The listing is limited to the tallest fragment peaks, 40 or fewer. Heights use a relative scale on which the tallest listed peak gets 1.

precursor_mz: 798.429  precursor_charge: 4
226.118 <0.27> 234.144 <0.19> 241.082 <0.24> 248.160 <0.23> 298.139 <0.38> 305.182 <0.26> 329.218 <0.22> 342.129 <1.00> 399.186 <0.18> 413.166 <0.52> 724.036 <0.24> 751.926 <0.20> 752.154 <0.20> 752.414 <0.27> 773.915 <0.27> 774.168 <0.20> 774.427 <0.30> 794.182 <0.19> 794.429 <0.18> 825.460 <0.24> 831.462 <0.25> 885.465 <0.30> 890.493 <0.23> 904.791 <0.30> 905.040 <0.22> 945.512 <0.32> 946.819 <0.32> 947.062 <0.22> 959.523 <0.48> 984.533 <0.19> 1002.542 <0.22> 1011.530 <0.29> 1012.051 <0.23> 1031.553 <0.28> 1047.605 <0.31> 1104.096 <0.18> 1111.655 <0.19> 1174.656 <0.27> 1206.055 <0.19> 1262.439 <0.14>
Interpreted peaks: 234.144 y2 | 305.182 y3 | 831.462 y9 | 959.523 y11 | 1174.656 y13 | 751.926 y16(2+) | 825.460 y17(2+) | 1011.530 y20(2+) | 1104.096 y22(2+) | 945.512 y28(3+) | 885.465 b9 | 984.533 b10 | 1002.542 y20-H2O(2+) | 226.118 b3-H2O | 794.182 prec-NH3(4+) | 329.218 int(TVK) | 794.429 prec-NH3(4+) 13C
Sequence: VSGLGEKVDVGKDQEFTVKSKGAGGQGKVASK - 90%
Modifications: none
Theoretical neutral mass: 3189.6994 Da
Explained intensity: 39%
Backbone bonds with an ion: 11 of 31
Organism: Homo sapiens
Measured neutral mass: 3189.687 Da

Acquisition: This sample is of Homo sapiens origin. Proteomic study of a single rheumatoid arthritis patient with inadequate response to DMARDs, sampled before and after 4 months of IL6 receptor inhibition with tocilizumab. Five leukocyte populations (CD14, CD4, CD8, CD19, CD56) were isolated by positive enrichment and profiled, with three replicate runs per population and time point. The sample: clinical group: rheumatoid arthritis; material: CD14+ monocytes; method: LC-MS/MS Q Exactive. Protease for the digest: trypsin. Precursor fragmentation: HCD.